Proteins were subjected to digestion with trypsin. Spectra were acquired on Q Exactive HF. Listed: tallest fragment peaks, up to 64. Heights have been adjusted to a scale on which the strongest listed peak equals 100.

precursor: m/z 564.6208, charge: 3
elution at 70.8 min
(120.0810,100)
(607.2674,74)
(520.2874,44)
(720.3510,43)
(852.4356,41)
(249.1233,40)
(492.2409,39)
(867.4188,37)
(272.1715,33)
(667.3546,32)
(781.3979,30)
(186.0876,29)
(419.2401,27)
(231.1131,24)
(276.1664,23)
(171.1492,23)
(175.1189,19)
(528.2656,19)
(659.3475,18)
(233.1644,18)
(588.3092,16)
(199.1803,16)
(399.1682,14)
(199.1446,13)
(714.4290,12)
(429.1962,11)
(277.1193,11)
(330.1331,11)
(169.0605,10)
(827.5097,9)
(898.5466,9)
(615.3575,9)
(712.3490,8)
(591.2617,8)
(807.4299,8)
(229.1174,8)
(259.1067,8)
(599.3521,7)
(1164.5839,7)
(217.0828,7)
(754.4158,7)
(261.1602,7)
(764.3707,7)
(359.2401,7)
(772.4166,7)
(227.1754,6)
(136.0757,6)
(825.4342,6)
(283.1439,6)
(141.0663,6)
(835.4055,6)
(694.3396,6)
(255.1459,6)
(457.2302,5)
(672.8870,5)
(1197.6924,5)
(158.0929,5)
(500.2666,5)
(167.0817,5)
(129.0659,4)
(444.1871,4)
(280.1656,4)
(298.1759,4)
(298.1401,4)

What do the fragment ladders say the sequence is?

Precursor m/z 564.6208, charge 3+, neutral mass 1690.841 Da.

y series (read from the C-terminus; start 19.018, water plus a proton):
y1 175.1189: +156.1011 = R
y2 276.1664: +101.0475 = T
y4 492.2409: +216.0745 = a gap consistent with D + T, or E + S
y5 607.2674: +115.0265 = D
y6 720.3510: +113.0836 = L/I
y7 867.4188: +147.0678 = F
y 1164.5839: +297.1651 = an unread stretch
The last y ion falls 527.26 short of MH+, which corresponds to an unread stretch

b ions read from the N-terminal end; the starting point is a proton (1.007):
b2 199.1446: +198.1373 = a mass that would fit V + V
b4 457.2302: +258.0856 = a mass that would fit E + E
b5 528.2656: +71.0354 = A
b7 712.3490: +184.0834 = a gap consistent with P + S
b8 825.4342: +113.0852 = L/I

That gives (198.1373 Da)(258.0856 Da)A(184.0834 Da)LFLD(216.0745 Da)TR; these steps do not settle the rest. Read L as L or I.

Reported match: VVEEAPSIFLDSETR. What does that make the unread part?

198.1373: VV, 198.137 by calculation
258.0856: EE, 258.085 by calculation
184.0834: PS, 184.085 by calculation
216.0745: SE, 216.075 by calculation
Peptide mass: 1690.841 Da (calculated).

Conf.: confident
Peak labels: 120.0810: imm F; 158.0929: y1-NH3+; 171.1492: a2+; 175.1189: y1+; 199.1446: b2+; 217.0828: int. SE; 229.1174: int. VE; 233.1644: int. IF-CO; 261.1602: int. IF; 276.1664: y2+; 280.1656: int. PSI-H2O; 298.1401: int. EAP; 298.1759: int. PSI; 429.1962: int. VEEA; 457.2302: b4+; 492.2409: y4+; 528.2656: b5+; 607.2674: y5+; 694.3396: b7-H2O+; 712.3490: b7+; 720.3510: y6+; 807.4299: b8-H2O+; 825.4342: b8+; 867.4188: y7+; 1164.5839: y10+
Probable co-eluting peptide: EFANFTFPR (2+), giving 272.1715: y2+; 277.1193: b2+; 419.2401: y3+; 520.2874: y4+; 667.3546: y5+; 781.3979: y6+; 852.4356: y7+